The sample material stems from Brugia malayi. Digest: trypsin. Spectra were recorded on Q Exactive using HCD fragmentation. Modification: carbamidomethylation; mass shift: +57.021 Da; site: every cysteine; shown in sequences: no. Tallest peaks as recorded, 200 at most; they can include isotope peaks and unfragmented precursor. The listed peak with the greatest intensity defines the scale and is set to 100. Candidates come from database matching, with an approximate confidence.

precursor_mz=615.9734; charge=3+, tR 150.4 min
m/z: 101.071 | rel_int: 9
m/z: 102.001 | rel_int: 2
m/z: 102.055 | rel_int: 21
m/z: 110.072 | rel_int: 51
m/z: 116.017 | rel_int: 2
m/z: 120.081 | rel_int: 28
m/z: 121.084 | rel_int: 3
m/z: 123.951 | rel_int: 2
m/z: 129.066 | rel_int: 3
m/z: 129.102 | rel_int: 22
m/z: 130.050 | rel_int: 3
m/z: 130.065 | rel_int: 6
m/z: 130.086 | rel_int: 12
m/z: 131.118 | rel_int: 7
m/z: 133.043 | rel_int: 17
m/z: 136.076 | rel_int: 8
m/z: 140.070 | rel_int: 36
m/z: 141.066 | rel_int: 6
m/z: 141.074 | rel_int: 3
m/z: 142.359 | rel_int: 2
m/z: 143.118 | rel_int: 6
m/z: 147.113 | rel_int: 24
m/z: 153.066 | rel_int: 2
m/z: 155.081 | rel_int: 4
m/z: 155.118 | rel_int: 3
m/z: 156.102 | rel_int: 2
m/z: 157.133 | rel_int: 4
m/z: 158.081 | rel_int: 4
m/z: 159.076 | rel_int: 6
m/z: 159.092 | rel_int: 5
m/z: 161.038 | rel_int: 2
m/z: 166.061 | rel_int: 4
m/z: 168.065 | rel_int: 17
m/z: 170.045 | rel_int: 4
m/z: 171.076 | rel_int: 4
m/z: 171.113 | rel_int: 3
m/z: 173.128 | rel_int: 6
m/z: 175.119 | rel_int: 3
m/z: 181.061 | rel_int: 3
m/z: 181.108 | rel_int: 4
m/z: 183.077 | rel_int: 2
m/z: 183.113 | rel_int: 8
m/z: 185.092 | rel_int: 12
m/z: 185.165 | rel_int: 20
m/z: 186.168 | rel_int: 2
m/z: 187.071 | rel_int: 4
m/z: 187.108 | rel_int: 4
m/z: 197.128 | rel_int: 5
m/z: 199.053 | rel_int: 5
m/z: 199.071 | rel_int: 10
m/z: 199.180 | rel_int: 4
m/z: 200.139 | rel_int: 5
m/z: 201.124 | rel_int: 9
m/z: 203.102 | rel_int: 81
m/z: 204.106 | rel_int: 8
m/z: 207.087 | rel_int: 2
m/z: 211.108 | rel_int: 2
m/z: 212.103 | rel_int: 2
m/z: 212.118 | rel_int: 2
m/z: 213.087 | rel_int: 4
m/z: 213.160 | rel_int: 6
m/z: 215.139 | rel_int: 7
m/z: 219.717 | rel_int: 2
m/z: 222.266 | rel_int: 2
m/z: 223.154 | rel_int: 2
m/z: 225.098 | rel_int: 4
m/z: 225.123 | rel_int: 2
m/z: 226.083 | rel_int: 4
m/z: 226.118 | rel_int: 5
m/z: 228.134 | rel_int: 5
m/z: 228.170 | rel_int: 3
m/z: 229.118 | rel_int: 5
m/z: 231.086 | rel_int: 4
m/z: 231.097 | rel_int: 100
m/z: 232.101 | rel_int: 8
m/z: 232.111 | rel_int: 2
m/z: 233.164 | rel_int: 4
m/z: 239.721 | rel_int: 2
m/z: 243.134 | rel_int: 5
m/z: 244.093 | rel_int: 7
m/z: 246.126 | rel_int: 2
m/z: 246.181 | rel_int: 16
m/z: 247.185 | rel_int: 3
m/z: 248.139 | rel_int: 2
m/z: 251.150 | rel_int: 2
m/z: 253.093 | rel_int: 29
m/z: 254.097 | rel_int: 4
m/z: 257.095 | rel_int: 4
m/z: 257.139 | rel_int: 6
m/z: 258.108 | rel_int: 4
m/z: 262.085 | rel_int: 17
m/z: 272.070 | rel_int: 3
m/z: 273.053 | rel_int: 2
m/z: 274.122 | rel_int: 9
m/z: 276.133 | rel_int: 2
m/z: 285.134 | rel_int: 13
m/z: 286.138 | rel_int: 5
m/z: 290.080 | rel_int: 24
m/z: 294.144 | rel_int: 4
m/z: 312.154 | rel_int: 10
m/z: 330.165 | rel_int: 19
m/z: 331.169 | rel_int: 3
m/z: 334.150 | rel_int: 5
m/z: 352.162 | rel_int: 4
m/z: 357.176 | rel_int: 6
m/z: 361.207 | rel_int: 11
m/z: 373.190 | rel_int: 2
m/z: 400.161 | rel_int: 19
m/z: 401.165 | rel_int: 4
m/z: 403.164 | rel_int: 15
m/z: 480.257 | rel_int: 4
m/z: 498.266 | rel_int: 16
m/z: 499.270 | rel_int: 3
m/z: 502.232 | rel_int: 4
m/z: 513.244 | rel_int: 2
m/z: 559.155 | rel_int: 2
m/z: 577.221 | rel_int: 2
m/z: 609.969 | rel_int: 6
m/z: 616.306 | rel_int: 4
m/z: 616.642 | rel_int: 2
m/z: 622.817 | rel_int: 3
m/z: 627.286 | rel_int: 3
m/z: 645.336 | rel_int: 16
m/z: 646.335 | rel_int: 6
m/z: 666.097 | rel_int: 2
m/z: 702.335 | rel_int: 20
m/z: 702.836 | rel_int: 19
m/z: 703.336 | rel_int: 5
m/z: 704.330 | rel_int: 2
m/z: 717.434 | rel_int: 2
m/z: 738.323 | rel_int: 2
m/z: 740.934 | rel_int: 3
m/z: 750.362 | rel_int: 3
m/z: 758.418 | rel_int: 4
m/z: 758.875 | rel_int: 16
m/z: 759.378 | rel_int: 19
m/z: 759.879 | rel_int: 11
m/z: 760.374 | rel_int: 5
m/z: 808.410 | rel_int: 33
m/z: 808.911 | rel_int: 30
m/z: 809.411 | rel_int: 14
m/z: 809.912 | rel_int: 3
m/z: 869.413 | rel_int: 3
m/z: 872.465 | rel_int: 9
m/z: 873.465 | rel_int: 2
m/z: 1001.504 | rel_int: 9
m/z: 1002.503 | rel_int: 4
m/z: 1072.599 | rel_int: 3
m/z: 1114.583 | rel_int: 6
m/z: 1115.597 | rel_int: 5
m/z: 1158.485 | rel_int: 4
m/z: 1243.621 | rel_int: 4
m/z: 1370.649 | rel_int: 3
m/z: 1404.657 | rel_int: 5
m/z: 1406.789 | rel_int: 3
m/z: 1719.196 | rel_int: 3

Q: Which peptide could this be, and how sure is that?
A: TEVICELENIFHDVK, 0.99

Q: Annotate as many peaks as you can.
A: 231.10 is b2 | 203.10 is a2 | 110.07 is H immonium | 808.41 is y13^2 | 808.91 is y13^2 iso1 | 253.09 is int(HD) | 120.08 is F immonium | 290.08 is int(CE) | 147.11 is y1 | 129.10 is y1-H2O | 102.06 is E immonium | 185.17 is int(VI-CO) | 702.34 is y11^2 | 400.16 is int(FHD) | 330.17 is b3 | 702.84 is y11^2 iso1 | 759.38 is y12^2 iso1 | 262.09 is int(CE-CO) | 133.04 is C(cam) immonium | 758.88 is y12^2 | 246.18 is y2 | 498.27 is y4 | 645.34 is y5 | 403.16 is int(ICE) | 809.41 is y13^2 iso2 | 285.13 is int(FH) | 130.09 is y1-NH3 | 361.21 is y3 | 759.88 is y12^2 iso2 | 312.15 is b3-H2O | 1001.50 is y8 | 872.47 is y7 | 274.12 is int(IC) | 201.12 is int(EV-CO) | 204.11 is a2 iso1 | 232.10 is b2 iso1 | 215.14 is int(EL-CO) | 244.09 is int(EN) | 357.18 is int(LEN) | 609.97 is parent-H2O^3 | 257.14 is int(FH-CO) | 213.16 is int(VI) | 1114.58 is y9 | 646.34 is y5 iso1 | 703.34 is y11^2 iso2 | 243.13 is int(EL) | 200.14 is int(NI-CO) | 760.37 is y12^2 iso3 | 228.13 is int(NI) | 286.14 is int(FH) iso1 | 229.12 is int(EV) | 181.11 is y3^2 | 401.17 is int(FHD) iso1 | 254.10 is int(HD) iso1 | 480.26 is y4-H2O | 502.23 is int(EVIC) | 758.42 is y6 | 226.08 is int(EN-H2O) | 225.10 is int(HD-CO) | 213.09 is b2-H2O | 1243.62 is y10 | 352.16 is int(HDV) | 1002.50 is y8 iso1 | 809.91 is y13^2 iso3 | 247.19 is y2 iso1 | 121.08 is F immonium iso1 | 272.07 is int(CE-H2O) | 228.17 is y2-H2O | 499.27 is y4 iso1 | 750.36 is y12-NH3^2 | 331.17 is b3 iso1 | 513.24 is int(IFHD) | 225.12 is int(EL-H2O) | 873.47 is y7 iso1 | 373.19 is int(VIC) | 246.13 is int(IC-CO) | 186.17 is int(VI-CO) iso1 | 211.11 is int(EV-H2O)